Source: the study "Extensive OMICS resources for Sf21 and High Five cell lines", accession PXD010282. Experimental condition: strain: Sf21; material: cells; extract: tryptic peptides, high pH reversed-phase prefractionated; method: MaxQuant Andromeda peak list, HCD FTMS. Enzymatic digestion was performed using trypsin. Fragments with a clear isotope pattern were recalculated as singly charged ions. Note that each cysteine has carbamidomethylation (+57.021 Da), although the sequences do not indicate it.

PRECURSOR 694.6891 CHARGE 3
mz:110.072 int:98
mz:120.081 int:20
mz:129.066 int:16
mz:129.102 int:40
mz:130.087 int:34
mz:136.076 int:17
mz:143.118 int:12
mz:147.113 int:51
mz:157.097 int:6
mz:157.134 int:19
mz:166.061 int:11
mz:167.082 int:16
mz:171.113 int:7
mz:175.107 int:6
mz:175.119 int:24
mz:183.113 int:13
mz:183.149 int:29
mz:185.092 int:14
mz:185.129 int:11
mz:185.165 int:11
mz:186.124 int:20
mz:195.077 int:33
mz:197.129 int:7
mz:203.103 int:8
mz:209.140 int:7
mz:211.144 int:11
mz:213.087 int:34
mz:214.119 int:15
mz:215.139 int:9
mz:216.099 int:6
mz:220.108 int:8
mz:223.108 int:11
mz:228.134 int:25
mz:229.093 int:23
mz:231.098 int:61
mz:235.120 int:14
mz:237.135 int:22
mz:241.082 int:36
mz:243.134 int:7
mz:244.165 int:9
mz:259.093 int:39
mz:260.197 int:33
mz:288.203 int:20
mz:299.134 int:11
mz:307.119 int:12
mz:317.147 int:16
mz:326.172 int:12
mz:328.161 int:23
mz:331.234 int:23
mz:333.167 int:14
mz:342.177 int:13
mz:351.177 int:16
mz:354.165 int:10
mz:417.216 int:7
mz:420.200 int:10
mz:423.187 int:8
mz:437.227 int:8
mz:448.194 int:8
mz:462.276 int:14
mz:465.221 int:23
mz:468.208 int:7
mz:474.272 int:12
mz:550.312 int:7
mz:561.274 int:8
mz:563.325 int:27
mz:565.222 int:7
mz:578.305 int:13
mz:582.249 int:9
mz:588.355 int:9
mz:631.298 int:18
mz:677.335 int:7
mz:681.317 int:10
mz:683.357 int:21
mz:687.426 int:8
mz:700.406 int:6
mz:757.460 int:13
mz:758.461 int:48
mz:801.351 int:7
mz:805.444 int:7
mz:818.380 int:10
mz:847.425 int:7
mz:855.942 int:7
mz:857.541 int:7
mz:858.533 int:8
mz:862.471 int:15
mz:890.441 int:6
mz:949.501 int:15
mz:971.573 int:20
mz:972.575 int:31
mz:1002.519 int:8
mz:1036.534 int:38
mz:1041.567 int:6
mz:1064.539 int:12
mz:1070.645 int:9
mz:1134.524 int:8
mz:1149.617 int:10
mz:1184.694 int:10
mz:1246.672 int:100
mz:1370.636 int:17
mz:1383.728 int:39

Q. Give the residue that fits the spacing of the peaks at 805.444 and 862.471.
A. The gap is 57.027, which matches glycine (G), residue mass 57.021.

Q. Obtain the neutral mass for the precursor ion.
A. 2081.045 Da. Working: subtract the proton mass 1.00728 from the m/z, then multiply by 3.

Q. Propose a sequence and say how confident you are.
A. EELNNVHPISSGLETMALK
Confidence in the match: almost certain, 99%

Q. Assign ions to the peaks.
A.
110.072: H immonium
129.102: y1-H2O
130.087: y1-NH3
143.118: int. GL-CO
147.113: y1
157.134: int. AL-CO
171.113: int. GL
183.149: int. PI-CO
185.129: int. AL
186.124: int. NV-CO
209.140: int. VH-CO
211.144: int. PI
214.119: int. NV
215.139: int. EL-CO
228.134: int. LN
229.093: int. NN
231.098: a2
235.120: int. HP
237.135: int. VH
241.082: b2-H2O
243.134: int. EL
259.093: b2
260.197: y2
328.161: int. NNV
331.234: y3
342.177: int. LNN
351.177: int. NVH
354.165: b3-H2O
417.216: int. TMAL
462.276: y4
465.221: int. NNVH
468.208: b4-H2O
563.325: y5
582.249: b5-H2O
681.317: b6-H2O
683.357: y13-H2O++
805.444: y7
818.380: b7-H2O
847.425: y16-NH3++
855.942: y16++
862.471: y8
949.501: y9
1036.534: y10
1149.617: y11
1246.672: y12
1383.728: y13

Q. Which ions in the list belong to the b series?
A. b2.

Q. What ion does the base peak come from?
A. The peak at m/z 1246.672 is y12: the last 12 residues (PISSGLETMALK), charge 1+.

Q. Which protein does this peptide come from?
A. E3 ubiquitin-protein ligase CBL (LOC118276676, A0A9R0EZ85, Spodoptera frugiperda), residues 191 to 209; it is shared, with other genes numbering 2.

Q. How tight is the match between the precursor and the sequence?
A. A theoretical m/z of 694.6894 puts the error at -0.4 ppm.